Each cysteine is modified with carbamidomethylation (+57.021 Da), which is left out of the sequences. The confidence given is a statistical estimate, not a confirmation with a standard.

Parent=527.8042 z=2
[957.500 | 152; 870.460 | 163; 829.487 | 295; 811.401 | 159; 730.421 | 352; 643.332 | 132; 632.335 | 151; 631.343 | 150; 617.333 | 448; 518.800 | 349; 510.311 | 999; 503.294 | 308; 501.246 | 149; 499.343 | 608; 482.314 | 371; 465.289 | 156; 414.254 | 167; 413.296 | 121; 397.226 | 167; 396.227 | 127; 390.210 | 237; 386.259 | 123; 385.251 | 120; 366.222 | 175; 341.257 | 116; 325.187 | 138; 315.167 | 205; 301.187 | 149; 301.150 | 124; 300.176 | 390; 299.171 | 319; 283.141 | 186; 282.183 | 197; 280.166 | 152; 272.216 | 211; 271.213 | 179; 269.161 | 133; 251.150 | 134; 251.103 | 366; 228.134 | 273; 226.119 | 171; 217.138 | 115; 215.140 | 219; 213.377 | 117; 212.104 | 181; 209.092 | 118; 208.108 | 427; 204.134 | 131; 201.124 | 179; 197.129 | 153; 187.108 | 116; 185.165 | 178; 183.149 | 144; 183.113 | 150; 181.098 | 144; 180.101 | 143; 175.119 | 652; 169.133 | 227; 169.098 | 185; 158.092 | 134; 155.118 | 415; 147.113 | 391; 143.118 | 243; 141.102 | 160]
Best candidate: QPVLNITNR (99%)
Mods: none
Elemental formula: C45H79N15O14
Theoretical neutral mass: 1053.5931 Da
Intensity explained: 25%
Backbone bonds with an ion: 6 of 8
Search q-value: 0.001
Taxon: Rattus norvegicus
Peptide ends: one end was not made by the enzyme
Matched peaks:
m/z 158.092: y1-NH3
m/z 175.119: y1
m/z 208.108: b2-H2O
m/z 209.092: b2-NH3
m/z 226.119: b2
m/z 325.187: b3
m/z 390.210: y3
m/z 503.294: y4
m/z 518.800: parent-H2O^2+
m/z 617.333: y5
m/z 730.421: y6
m/z 829.487: y7

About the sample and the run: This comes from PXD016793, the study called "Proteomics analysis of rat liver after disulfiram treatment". The sample derives from Rattus norvegicus. Experimental condition: strain: Sprague-Dawley; material: liver; treatment: disulfiram; dose: 100 mg/kg body weight; medium: standard diet; time: 12 weeks. The protein sample was treated with trypsin for digestion. Acquired on Q Exactive with HCD.